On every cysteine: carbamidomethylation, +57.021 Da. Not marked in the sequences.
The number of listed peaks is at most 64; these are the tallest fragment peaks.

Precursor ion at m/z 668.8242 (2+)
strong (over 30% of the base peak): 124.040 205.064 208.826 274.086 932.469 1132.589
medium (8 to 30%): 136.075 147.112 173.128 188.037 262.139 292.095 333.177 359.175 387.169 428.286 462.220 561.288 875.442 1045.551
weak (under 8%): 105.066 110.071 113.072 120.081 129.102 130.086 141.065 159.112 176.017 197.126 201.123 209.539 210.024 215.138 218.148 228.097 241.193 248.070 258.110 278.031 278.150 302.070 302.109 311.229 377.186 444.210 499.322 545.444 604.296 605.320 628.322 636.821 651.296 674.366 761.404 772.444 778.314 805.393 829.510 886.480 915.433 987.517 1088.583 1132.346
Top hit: GM[Oxidation]SIGNSLVEADK
ID confidence: 99%
Modified residues: oxidation on M2
Theoretical neutral mass: 1335.6340 Da
Mass error: -0.1 ppm
Intensity explained: 57%
Source protein: Phosphoglycerate kinase (pgk, A0A3Q8C902)
Protein positions: 236-248
Protein's organism: Liquorilactobacillus hordei
Order not shown by the fragments: G1-M2, G5-N6
Identified fragments:
y1	147.112
y2	262.139
y3	333.177
y4	462.220
y5	561.288
y6	674.366
y7	761.404
y9	932.469
y10	1045.551
y11	1132.589
b2	205.064
b3	292.095
y1-H2O	129.102
y1-NH3	130.086
y4-H2O	444.210
y9-NH3	915.433
b2-CH4SO	141.065
b3-CH4SO	228.097
b3-H2O	274.086
b4-H2O	387.169
parent-CH4SO++	636.821
int(SI-CO)	173.128
int(SI)	201.123

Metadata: Sample details: organism: Liquorilactobacillus hordei; strain: TMW 1.1822; material: whole culture cells; treatment: none (single culture); time: 10 hour; medium: water kefir medium. Enzyme used for proteolysis: trypsin. Spectra were acquired by HCD fragmentation; the instrument was Q Exactive HF.